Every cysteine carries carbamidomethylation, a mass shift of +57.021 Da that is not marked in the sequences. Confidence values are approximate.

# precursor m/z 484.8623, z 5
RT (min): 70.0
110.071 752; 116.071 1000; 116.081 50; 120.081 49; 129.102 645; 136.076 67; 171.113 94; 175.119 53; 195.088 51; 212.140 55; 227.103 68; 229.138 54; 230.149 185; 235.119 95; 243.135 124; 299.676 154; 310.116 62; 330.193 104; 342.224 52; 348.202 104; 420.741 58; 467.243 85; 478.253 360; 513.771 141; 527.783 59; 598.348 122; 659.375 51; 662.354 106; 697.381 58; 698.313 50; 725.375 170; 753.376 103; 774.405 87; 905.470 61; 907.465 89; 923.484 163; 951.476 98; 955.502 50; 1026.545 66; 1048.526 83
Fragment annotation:
110.071  Imm-H
116.071  y1
171.113  int(AV)
212.140  int(TK-18)
227.103  int(PE)
230.149  int(TK)
235.119  b2
243.135  b4^2+
299.676  b5^2+
330.193  b3-18
348.202  b3
420.741  b7^2+
478.253  b8^2+
513.771  b9^2+
598.348  b5
753.376  int(PELRPC)
951.476  y8-18
955.502  b8
1026.545  b9
1048.526  y9-18
Interpretation: HPLHLLEDAVTKPELRPCPTP
Match probability: 90%
PTMs: only the fixed ones
Elemental formula: C108H174N30O31S
Calculated monoisotopic mass: 2419.2682 Da
Precursor mass error: +2.9 ppm
Protein: Agrin (AGRN, O00468)
Species: Homo sapiens
Order taken from the database: H1-P2, L6-E7, V10-T20

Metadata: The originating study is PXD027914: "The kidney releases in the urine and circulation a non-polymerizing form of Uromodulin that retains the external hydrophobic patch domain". The sample derives from Homo sapiens. The sample: material: urine; method: Orbitrap Exploris 480, FAIMS 3 compensation voltages, 180 min gradient. The sample was digested using trypsin. Fragmentation used: HCD.